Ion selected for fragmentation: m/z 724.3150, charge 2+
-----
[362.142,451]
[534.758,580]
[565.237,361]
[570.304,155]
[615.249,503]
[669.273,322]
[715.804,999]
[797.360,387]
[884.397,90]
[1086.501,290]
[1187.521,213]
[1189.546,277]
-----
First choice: METTTSDYDKEK
P(correct): 75%
Also possible: anything else, probability 25%
Neutral mass: 1446.615 Da
Annotated peaks: parent-17^2 715.80; b3 362.14; y6 797.36; y9 1086.50; y10 1187.52; y7 884.40

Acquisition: The biological material was derived from Flavobacterium johnsoniae. Digested with trypsin. Instrument of acquisition: timsTOF Pro.